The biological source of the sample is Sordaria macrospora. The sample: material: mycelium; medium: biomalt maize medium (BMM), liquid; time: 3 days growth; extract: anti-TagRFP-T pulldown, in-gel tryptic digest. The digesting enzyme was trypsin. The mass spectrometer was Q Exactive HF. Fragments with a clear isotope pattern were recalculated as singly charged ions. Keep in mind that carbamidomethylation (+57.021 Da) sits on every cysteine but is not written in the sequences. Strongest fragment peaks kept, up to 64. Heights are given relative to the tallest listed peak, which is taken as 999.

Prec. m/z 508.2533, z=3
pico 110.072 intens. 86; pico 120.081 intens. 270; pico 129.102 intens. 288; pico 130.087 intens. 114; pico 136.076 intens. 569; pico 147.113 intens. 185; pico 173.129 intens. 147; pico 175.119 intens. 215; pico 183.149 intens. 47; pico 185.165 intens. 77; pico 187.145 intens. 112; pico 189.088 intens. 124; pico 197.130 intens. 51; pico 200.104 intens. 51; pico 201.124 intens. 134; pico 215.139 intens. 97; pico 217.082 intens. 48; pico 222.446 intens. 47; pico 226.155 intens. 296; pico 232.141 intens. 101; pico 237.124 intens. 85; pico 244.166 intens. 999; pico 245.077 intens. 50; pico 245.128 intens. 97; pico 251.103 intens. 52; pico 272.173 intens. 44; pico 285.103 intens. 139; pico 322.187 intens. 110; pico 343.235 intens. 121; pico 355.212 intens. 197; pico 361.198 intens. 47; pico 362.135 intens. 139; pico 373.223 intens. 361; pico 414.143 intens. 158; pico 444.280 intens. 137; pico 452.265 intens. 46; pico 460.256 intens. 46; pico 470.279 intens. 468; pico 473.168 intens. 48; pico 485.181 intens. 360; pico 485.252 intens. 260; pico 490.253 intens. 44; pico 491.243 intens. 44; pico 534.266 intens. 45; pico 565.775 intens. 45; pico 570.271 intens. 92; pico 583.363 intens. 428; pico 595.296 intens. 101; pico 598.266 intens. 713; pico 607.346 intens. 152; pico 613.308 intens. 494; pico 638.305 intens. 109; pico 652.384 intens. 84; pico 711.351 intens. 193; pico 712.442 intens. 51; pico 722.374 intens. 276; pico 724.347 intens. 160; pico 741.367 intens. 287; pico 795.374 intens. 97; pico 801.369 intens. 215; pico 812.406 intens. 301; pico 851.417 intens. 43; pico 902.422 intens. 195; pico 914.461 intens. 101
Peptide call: M[Oxidation]HEALIAQQYFR
Reliability: 99%
Modified residues: oxidation on M1
Formula: C68H103N19O19S
Calculated monoisotopic mass: 1521.7398 Da
Error: -1.2 ppm
Matched intensity: 41%
Bond coverage: 10 of 11
Protein match: SAC domain-containing protein (SMACR_01583, A0A8S9A2D9)
Position in protein: 420-431
Species: Sordaria macrospora
Measured neutral mass: 1521.738 Da
Order taken from the database: M1-H2
Peaks accounted for:
mz,ion
175.12,y1+ +R
322.19,y2+ +F
485.25,y3+ +Y
613.31,y4+ +Q
741.37,y5+ +Q
812.41,y6+ +A
285.10,b2+ +M[Oxidation]H
414.14,b3+ +E
485.18,b4+ +A
598.27,b5+ +L
711.35,b6+ +I
595.30,y4-H2O+
724.35,y5-NH3+
795.37,y6-NH3+
534.27,b5-CH4SO+
570.27,a5+
110.07,imm H
120.08,imm F
136.08,imm Y